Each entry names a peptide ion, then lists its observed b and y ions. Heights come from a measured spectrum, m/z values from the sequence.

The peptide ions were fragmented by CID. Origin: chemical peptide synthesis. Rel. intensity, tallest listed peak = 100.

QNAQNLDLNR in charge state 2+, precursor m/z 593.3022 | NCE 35
175.119|3 <y1+>
243.109|9 <b2+>
289.162|27 <y2+>
314.146|12 <b3+>
402.246|38 <y3+>
436.733|11 <y7++>
442.204|5 <b4+>
472.251|10 <y8++>
517.273|100 <y4+>
529.273|3 <y9++>
556.247|3 <b5+>
630.357|42 <y5+>
669.331|4 <b6+>
744.400|68 <y6+>
784.358|8 <b7+>
872.458|22 <y7+>
897.442|3 <b8+>
943.496|30 <y8+>
1011.485|3 <b9+>
1057.538|2 <y9+>

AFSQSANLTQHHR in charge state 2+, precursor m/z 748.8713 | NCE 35
219.113|2 <b2+>
306.145|3 <b3+>
312.178|35 <y2+>
396.217|1 <y6++>
434.203|2 <b4+>
449.237|50 <y3+>
453.239|2 <y7++>
488.757|4 <y8++>
521.235|4 <b5+>
532.273|15 <y9++>
577.295|40 <y4+>
592.273|4 <b6+>
593.286|2 <b11++>
596.302|9 <y10++>
639.819|100 <y11++>
661.815|5 <b12++>
678.343|77 <y5+>
706.315|5 <b7+>
713.353|16 <y12++>
791.427|30 <y6+>
819.400|14 <b8+>
905.470|51 <y7+>
920.447|6 <b9+>
976.507|38 <y8+>
1048.506|6 <b10+>
1063.539|45 <y9+>
1185.565|35 <b11+>
1191.598|5 <y10+>
1278.630|7 <y11+>
1322.624|29 <b12+>
1425.698|1 <y12+>

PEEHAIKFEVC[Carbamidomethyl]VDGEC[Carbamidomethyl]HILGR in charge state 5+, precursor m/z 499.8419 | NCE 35
173.116|1 <y3++>
175.119|2 <y1+>
199.127|3 <y5+++>
227.103|4 <b2+>
232.140|8 <y2+>
247.106|5 <b4++>
252.471|1 <y6+++>
269.145|1 <b7+++>
282.624|5 <b5++>
295.485|1 <y7+++>
298.187|4 <y5++>
314.492|2 <y8+++>
318.168|1 <b8+++>
339.166|6 <b6++>
345.224|18 <y3+>
352.835|7 <y9+++>
356.145|4 <b3+>
361.182|3 <b9+++>
378.203|26 <y6++>
394.205|21 <b10+++>
403.214|3 <b7++>
439.201|28 <y11+++>
442.724|8 <y7++>
447.548|94 <b11+++>
458.309|17 <y4+>
471.235|96 <y8++>
472.224|16 <y12+++>
476.748|7 <b8++>
480.571|87 <b12+++>
493.204|11 <b4+>
515.238|2 <y13+++>
518.913|15 <b13+++>
528.748|100 <y9++>
541.269|11 <b9++>
564.241|6 <b5+>
564.261|6 <y14+++>
578.282|87 <y10++>
590.803|16 <b10++>
595.367|12 <y5+>
606.959|7 <y15+++>
634.278|4 <b16+++>
644.654|9 <y16+++>
658.298|24 <y11++>
668.333|11 <y17+++>
670.819|31 <b11++>
677.325|18 <b6+>
707.832|2 <y12++>
717.659|1 <b18+++>
720.353|8 <b12++>
755.354|5 <b19+++>
755.398|5 <y6+>
772.353|1 <y13++>
774.361|1 <b20+++>
777.867|3 <b13++>
805.420|1 <b7+>
806.377|4 <b14++>
845.887|2 <y14++>
870.898|1 <b15++>
884.441|1 <y7+>
941.462|1 <y8+>
950.914|1 <b16++>
952.489|1 <b8+>
1019.443|1 <b17++>
1056.489|1 <y9+>
1070.525|1 <y18++>
1081.531|1 <b9+>
1132.527|1 <b19++>
1155.557|1 <y10+>
1180.600|1 <b10+>

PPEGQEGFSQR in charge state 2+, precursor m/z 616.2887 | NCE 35
175.119|1 <y1+>
195.113|1 <b2+>
303.178|2 <y2+>
324.155|4 <b3+>
362.175|1 <y6++>
381.177|1 <b4+>
390.210|8 <y3+>
426.204|1 <y7++>
509.235|3 <b5+>
519.236|1 <y9++>
537.278|4 <y4+>
567.762|100 <y10++>
594.299|28 <y5+>
638.278|8 <b6+>
695.299|2 <b7+>
723.342|13 <y6+>
842.368|4 <b8+>
851.401|4 <y7+>
908.422|26 <y8+>
929.400|2 <b9+>
1037.465|14 <y9+>
1057.458|3 <b10+>
1134.517|17 <y10+>

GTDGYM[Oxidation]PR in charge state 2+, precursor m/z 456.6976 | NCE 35
159.076|17 <b2+>
175.119|16 <y1+>
272.172|63 <y2+>
274.103|12 <b3+>
291.639|2 <y4++>
320.150|4 <y5++>
331.125|13 <b4+>
377.663|100 <y6++>
419.207|52 <y3+>
428.187|38 <y7++>
494.188|18 <b5+>
582.270|37 <y4+>
639.292|40 <y5+>
641.224|24 <b6+>
738.276|5 <b7+>
754.319|66 <y6+>

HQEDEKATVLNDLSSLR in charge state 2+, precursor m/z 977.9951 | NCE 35
288.203|1 <y2+>
375.235|4 <y3+>
395.167|4 <b3+>
459.256|1 <y8++>
462.267|12 <y4+>
510.194|43 <b4+>
559.314|4 <y10++>
575.351|78 <y5+>
576.288|28 <b10++>
633.310|2 <b11++>
639.237|26 <b5+>
690.378|16 <y6+>
723.402|6 <y13++>
747.365|1 <b13++>
767.332|38 <b6+>
780.915|1 <y14++>
804.421|38 <y7+>
834.397|2 <b15++>
838.369|11 <b7+>
845.436|10 <y15++>
890.939|1 <b16++>
909.466|46 <y16++>
917.505|82 <y8+>
939.417|17 <b8+>
1016.573|35 <y9+>
1038.485|32 <b9+>
1117.621|79 <y10+>
1151.569|23 <b10+>
1188.658|100 <y11+>
1265.612|9 <b11+>
1316.753|40 <y12+>
1380.639|46 <b12+>
1445.796|59 <y13+>
1493.723|7 <b13+>
1560.823|24 <y14+>
1580.755|2 <b14+>
1667.787|1 <b15+>
1689.865|36 <y15+>
1780.871|8 <b16+>
1817.924|1 <y16+>

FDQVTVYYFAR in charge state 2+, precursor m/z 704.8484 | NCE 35
246.156|3 <y2+>
263.103|3 <b2+>
360.179|1 <y5++>
391.161|20 <b3+>
393.224|16 <y3+>
460.237|1 <y7++>
490.230|29 <b4+>
509.771|1 <y8++>
556.288|37 <y4+>
573.801|20 <y9++>
591.277|15 <b5+>
631.314|1 <y10++>
690.346|26 <b6+>
719.351|87 <y5+>
818.420|36 <y6+>
853.409|13 <b7+>
919.467|100 <y7+>
1016.472|7 <b8+>
1018.536|22 <y8+>
1146.594|7 <y9+>
1163.541|7 <b9+>
1234.578|3 <b10+>
1261.621|1 <y10+>

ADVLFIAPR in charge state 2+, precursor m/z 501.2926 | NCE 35
175.119|2 <y1+>
187.071|2 <b2+>
272.172|35 <y2+>
286.140|27 <b3+>
302.184|1 <y5++>
343.209|75 <y3+>
358.726|1 <y6++>
399.224|38 <b4+>
408.261|15 <y7++>
456.293|71 <y4+>
465.774|1 <y8++>
546.292|54 <b5+>
603.361|100 <y5+>
659.376|60 <b6+>
716.445|35 <y6+>
730.413|41 <b7+>
815.514|5 <y7+>
827.466|1 <b8+>
930.541|1 <y8+>

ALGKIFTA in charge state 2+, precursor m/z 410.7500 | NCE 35
185.128|27 <b2+>
191.103|4 <y2+>
242.150|1 <b3+>
242.168|1 <b5++>
290.179|1 <y5++>
318.689|1 <y6++>
338.171|1 <y3+>
366.226|9 <b7++>
370.245|2 <b4+>
375.231|7 <y7++>
451.255|1 <y4+>
483.329|2 <b5+>
579.350|1 <y5+>
630.397|6 <b6+>
636.372|100 <y6+>
731.445|10 <b7+>
749.456|1 <y7+>

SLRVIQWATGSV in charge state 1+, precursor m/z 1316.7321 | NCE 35
434.225|2 <y5+>
456.293|8 <b4+>
569.377|28 <b5+>
620.304|8 <y6+>
697.436|38 <b6+>
748.362|5 <y7+>
883.515|14 <b7+>
954.552|38 <b8+>
1055.600|21 <b9+>
1112.621|32 <b10+>
1116.616|46 <y10+>
1199.653|100 <b11+>
1229.700|18 <y11+>

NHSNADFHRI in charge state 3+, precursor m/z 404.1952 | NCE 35
132.102|2 <y1+>
213.135|7 <y3++>
227.096|1 <b4++>
252.109|11 <b2+>
262.614|1 <b5++>
286.669|100 <y4++>
288.203|7 <y2+>
320.128|2 <b6++>
339.141|2 <b3+>
344.182|5 <y5++>
379.701|3 <y6++>
425.262|15 <y3+>
436.722|2 <y7++>
453.184|3 <b4+>
462.191|1 <b8++>
480.238|34 <y8++>
524.221|4 <b5+>
540.242|3 <b9++>
548.768|8 <y9++>
572.330|9 <y4+>
639.248|25 <b6+>
687.357|2 <y5+>
758.394|1 <y6+>
786.317|1 <b7+>
872.437|1 <y7+>
923.375|1 <b8+>